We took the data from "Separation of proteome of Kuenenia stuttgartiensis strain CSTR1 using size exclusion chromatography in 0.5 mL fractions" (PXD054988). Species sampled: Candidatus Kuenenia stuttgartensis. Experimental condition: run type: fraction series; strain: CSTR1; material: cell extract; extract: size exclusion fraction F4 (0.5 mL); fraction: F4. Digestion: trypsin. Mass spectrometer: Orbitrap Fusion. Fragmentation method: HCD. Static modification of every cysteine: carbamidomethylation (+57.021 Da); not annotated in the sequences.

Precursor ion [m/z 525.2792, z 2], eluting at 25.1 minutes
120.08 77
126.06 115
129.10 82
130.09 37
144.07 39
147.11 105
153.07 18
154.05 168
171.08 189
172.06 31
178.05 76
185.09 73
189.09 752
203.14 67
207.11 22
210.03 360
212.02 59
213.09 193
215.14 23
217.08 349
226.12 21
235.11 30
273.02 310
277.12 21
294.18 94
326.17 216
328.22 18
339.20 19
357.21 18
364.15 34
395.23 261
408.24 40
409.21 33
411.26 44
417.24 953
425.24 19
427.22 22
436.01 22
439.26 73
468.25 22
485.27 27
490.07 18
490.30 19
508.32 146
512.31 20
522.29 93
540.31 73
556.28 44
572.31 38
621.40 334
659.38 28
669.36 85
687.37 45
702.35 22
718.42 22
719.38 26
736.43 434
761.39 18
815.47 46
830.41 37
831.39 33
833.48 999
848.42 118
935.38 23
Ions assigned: 147.11 (y1+), 294.18 (y2+), 395.23 (y3+), 508.32 (y4+), 621.40 (y5+), 736.43 (y6+), 833.48 (y7+), 417.24 (y7++), 217.08 (b2+), 129.10 (y1-H2O+), 130.09 (y1-NH3+), 490.30 (y4-H2O+), 718.42 (y6-H2O+), 815.47 (y7-H2O+), 408.24 (y7-H2O++), 189.09 (a2+), 185.09 (int(PD-CO)), 213.09 (int(PD)), 215.14 (int(LT)), 326.17 (int(PDL)), 328.22 (int(LLT)), 439.26 (int(PDLL)), 540.31 (int(PDLLT)), 687.37 (int(PDLLTF)), 120.08 (F immonium)
Best match: SEPDLLTFK, confident
Calculated monoisotopic mass: 1048.5441 Da
Error: -0.2 ppm
Explained intensity: 70%
Bond coverage: 7 of 8
Protein: RNA polymerase alpha subunit C-terminal domain-containing protein (KsCSTR_05280, Q1Q053)
Location: 326-334
Termini: one end was not made by the enzyme
Residues the ladder does not order: S1-E2